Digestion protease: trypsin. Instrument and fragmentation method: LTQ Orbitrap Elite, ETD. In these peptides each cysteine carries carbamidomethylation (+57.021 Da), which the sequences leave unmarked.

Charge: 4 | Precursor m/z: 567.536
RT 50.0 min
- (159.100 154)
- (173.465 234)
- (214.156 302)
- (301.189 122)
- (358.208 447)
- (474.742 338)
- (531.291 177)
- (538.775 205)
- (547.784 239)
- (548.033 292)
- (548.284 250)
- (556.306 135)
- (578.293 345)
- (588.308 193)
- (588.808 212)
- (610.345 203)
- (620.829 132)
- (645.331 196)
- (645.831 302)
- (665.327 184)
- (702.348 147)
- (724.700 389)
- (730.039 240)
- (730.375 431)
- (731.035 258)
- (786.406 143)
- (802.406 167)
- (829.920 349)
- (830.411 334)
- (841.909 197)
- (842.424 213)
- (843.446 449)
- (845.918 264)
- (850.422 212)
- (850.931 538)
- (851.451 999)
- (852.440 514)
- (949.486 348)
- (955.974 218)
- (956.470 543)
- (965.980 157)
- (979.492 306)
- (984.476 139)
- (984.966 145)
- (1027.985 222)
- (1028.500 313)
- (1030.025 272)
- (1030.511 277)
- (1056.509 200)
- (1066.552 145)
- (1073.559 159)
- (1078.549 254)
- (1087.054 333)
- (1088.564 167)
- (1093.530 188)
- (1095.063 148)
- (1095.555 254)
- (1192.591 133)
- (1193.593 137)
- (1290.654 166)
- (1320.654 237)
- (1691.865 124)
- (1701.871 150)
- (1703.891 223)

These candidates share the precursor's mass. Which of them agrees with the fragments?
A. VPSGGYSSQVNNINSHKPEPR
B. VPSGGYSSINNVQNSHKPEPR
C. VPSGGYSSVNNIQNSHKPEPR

Result: B, VPSGGYSSINNVQNSHKPEPR.

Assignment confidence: 0.99
Assigned peaks: 159.100 z(1), 214.156 c(2), 301.189 c(3), 358.208 c(4), 474.742 z(8)²⁺, 538.775 z(9)²⁺, 578.293 c(6), 588.308 z(10)²⁺, 588.808 z(10)²⁺ iso1, 610.345 z(5), 645.331 z(11)²⁺, 645.831 z(11)²⁺ iso1, 665.327 c(7), 702.348 z(12)²⁺, 802.406 z(14)²⁺, 845.918 z(15)²⁺, 949.486 z(8)+H, 955.974 z(17)²⁺, 979.492 c(10), 984.476 z(18)²⁺, 1027.985 z(19)²⁺, 1093.530 c(11), 1192.591 c(12), 1193.593 c(12) iso1, 1290.654 z(11)+H, 1320.654 c(13)